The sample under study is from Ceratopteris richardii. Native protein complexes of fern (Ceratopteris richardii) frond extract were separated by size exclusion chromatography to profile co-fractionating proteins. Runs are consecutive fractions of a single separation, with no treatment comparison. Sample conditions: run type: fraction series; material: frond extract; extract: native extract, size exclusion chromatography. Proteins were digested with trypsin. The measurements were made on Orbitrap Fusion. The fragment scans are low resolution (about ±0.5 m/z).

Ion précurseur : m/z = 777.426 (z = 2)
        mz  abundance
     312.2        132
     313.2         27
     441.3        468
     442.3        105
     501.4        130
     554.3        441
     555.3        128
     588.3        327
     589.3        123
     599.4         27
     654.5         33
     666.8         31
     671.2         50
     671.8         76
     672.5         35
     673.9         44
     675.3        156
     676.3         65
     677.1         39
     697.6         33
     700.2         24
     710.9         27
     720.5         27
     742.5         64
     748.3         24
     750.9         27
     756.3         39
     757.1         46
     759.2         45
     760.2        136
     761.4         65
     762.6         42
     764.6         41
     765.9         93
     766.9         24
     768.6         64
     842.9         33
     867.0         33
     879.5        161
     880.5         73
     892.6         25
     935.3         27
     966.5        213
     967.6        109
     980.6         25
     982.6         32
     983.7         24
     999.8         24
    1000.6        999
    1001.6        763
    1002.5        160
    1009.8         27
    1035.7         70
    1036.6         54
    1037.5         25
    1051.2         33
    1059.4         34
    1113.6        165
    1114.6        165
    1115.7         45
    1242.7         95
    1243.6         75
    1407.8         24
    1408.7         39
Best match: (+42.01)-AVVELPDLSSPSGLK
How sure: secure
Formula: C69H116N16O24
Cleavages seen: 7 of 14
Taxon: Ceratopteris richardii
Residues the ladder does not order: A1-V3, P6-L8, P11-L14
Fragment ions: {"312.2": "b3", "441.3": "b4", "442.3": "b4 13C", "501.4": "y5", "554.3": "b5", "555.3": "b5 13C", "588.3": "y6", "589.3": "y6 13C", "675.3": "y7", "676.3": "y7 13C", "768.6": "prec-18(2+)", "879.5": "b8", "880.5": "b8 13C", "966.5": "b9", "967.6": "b9 13C", "982.6": "y10-18", "983.7": "y10-18 13C", "1000.6": "y10", "1001.6": "y10 13C", "1035.7": "b10-18", "1036.6": "b10-18 13C", "1113.6": "y11", "1242.7": "y12", "1243.6": "y12 13C", "1407.8": "b14"}